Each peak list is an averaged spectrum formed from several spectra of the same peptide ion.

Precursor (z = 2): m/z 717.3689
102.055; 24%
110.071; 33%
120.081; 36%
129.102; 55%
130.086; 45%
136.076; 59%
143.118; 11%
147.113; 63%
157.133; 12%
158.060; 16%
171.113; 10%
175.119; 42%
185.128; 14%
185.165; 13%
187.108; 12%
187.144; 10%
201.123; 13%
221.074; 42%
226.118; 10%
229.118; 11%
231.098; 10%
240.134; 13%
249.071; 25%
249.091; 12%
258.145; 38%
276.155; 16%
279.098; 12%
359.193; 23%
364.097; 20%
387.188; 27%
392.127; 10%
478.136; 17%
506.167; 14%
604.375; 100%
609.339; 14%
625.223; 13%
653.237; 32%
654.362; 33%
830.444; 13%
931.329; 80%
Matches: {"M[Oxidation]TELLELTPQSR": "fairly confident"}
Calculated mass: 1432.7232 Da; Share of listed intensity explained: 9%; Bonds covered: 3 of 11; Protein match: Protein-L-isoaspartate O-methyltransferase (pcm, P0A7A5); Position in protein: 67-78; Taxon: Escherichia coli; Order not shown by the fragments: M1-T2, E3-L5, E6-S11
Fragment assignments: {"immonium E": 102.055, "y1": 175.119, "b2": 249.091, "y7": 830.444}

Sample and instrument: Origin (species): Escherichia coli. The method of fragmentation was HCD.